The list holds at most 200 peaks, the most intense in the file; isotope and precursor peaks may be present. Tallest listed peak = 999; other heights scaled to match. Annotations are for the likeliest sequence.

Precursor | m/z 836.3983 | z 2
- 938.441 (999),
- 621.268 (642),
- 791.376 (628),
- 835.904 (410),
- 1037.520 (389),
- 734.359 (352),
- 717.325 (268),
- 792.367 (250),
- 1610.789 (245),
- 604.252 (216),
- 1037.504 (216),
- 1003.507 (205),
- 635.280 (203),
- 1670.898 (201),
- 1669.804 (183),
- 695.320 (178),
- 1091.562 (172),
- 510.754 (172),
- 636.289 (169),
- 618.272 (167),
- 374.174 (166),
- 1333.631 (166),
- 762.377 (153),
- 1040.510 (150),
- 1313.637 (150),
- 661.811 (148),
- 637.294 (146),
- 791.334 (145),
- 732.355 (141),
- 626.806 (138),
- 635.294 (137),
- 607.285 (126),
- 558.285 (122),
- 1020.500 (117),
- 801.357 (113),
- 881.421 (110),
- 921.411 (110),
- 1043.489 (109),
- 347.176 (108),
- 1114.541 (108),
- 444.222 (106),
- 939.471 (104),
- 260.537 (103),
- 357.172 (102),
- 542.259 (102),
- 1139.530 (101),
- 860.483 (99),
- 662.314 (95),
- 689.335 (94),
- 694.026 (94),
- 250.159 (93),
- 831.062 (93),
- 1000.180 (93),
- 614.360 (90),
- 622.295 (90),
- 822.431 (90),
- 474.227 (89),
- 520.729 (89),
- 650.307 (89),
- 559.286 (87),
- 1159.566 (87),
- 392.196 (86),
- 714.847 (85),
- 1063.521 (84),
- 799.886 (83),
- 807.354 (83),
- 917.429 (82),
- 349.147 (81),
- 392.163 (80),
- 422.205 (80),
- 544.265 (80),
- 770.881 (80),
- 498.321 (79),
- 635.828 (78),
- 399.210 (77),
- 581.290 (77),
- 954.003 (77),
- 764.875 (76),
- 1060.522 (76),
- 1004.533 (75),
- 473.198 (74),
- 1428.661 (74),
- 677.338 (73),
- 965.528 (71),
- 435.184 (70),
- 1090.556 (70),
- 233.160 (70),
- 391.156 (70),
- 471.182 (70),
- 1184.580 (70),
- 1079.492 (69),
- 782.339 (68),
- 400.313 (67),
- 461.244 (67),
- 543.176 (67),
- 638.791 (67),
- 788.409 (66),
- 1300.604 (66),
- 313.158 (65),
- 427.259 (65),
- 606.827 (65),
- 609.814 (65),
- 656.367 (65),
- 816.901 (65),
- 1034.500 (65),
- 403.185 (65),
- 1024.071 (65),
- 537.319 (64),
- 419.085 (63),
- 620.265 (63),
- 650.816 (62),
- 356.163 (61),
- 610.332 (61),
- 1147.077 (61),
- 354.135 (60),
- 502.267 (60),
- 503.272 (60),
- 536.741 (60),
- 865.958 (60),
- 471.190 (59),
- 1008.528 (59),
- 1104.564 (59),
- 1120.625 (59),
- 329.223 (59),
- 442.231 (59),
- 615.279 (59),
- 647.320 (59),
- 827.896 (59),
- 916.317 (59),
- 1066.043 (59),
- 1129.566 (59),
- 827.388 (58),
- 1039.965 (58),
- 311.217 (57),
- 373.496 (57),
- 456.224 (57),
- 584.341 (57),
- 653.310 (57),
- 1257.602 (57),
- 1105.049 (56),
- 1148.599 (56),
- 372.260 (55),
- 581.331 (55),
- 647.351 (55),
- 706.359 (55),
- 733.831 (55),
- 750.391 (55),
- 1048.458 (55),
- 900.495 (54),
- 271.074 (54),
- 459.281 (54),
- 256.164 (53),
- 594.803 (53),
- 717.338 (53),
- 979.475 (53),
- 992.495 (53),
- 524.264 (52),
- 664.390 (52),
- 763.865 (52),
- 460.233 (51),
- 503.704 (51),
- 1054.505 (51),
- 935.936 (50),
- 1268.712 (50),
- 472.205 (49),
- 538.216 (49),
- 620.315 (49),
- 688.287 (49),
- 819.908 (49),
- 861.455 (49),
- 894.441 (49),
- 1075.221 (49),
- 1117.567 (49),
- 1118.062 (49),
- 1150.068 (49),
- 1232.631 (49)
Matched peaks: 356.163 b3-H2O, 374.174 b3, 461.244 y4, 471.182 b4-NH3, 510.754 y9-NH3²⁺, 604.252 y5-NH3, 618.272 b5-NH3, 621.268 y5, 635.280 b5, 636.289 b5+i, 706.359 a6, 717.325 b6-NH3, 734.359 b6, 762.377 y13-NH3²⁺, 770.881 y13²⁺, 791.376 y7, 827.388 prec-H2O²⁺, 827.896 prec-H2O²⁺+i, 881.421 b7, 921.411 b8-NH3, 938.441 b8, 1020.500 y9-NH3, 1034.500 b9-NH3, 1037.504 y9, 1184.580 y10
Matches:
1. MLENFVFGIC[+57.0215]NAEK (99%)
Mods: carbamidomethylation on C10
Molecular formula: C74H114N18O22S2
Theoretical neutral mass: 1670.7796 Da
Explained intensity: 29%
Residues the ladder does not order: L2-E3, N11-K14

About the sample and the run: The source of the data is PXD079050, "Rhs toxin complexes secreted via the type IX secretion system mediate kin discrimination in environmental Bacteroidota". The sample was sourced from Chryseobacterium nematophagum. Sample details: material: culture supernatant (secreted proteins); genotype: wild type; time: overnight culture; extract: TCA precipitation. The proteins had been digested by trypsin. Mass spectrometer used: timsTOF HT.